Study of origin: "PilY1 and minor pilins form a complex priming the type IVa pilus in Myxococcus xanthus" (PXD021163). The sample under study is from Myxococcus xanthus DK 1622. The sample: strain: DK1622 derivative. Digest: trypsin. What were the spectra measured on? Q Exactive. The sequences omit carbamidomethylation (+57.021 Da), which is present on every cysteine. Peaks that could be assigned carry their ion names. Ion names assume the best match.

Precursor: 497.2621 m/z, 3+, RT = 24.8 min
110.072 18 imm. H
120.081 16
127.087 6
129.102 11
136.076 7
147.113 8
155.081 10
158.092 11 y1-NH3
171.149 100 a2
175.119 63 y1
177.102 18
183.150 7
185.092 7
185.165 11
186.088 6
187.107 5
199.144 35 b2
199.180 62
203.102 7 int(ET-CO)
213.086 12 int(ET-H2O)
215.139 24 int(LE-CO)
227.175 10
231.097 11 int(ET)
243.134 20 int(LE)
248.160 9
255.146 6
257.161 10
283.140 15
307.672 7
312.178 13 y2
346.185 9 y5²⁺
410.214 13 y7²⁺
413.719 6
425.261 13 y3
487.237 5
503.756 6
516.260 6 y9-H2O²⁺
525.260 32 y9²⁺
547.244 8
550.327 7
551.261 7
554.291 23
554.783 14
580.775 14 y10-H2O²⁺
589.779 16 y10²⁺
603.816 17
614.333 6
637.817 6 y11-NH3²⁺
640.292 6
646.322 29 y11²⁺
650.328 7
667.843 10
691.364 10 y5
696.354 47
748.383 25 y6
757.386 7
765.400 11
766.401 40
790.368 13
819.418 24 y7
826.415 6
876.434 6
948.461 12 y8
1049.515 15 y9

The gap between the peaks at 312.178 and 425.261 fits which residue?
A gap of 113.083 fits leucine or isoleucine (L/I), residue mass 113.084.

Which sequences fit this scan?
* VVLETEAGHEIHR	secure

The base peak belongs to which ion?
What appears at m/z 171.149 is a2, namely the first 2 residues (VV), charge 1+, minus CO.

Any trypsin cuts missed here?
No missed cleavages.